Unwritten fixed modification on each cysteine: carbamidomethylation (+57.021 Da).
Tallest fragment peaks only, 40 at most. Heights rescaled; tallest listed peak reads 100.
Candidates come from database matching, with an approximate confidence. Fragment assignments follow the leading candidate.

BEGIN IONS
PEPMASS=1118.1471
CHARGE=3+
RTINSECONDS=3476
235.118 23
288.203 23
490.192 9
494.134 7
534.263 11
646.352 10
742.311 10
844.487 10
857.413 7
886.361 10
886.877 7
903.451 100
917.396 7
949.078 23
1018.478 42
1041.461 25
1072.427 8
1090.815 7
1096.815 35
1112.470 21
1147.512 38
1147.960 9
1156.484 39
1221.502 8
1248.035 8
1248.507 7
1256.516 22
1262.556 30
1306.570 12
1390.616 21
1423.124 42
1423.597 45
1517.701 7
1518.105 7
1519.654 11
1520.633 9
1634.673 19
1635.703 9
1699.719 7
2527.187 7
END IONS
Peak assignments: 288.203 y2, 646.352 y6, 903.451 y9, 1018.478 y10, 1147.512 y11, 1262.556 y12, 1390.616 y13, 1519.654 y14, 1634.673 y15, 886.361 y16(2+), 1072.427 y19(2+), 1156.484 y21(2+), 1256.516 y23(2+), 1423.124 y26(2+), 742.311 b7, 1041.461 b10, 917.396 b17(2+), 1147.960 y21-NH3(2+), 490.192 b5-H2O, 1096.815 precursor-CH4SO(3+), 1112.470 precursor-NH3(3+), 235.118 int(PH), 534.263 int(PHVAE)
Top hit: TAM(ox)STPHVAEPAENEHDEQDEN(deam)GAEASAELR (almost certain, 99%)
Molecular formula: C134H206N40O59S
Monoisotopic mass: 3351.4070 Da
Share of listed intensity explained: 75%
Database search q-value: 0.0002
Taxon: Mus musculus
Observed mass: 3351.419 Da
Order not fixed by the main ion series: T1-T5, P6-H7, A9-E10, P11-A12, E13-E15, G23-E25, A26-E29, L30-R31

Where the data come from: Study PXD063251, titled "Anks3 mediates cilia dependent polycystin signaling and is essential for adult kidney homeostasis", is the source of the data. Species of origin: Mus musculus. Sample conditions: strain: Pkd1 flox/flox; Pax8rtTA; TetOCre; material: primary kidney cell culture; extract: anti-Anks3 immunoprecipitate, 75 kDa gel band. The peptides come from proteins digested with trypsin. Instrument used: Q Exactive Plus.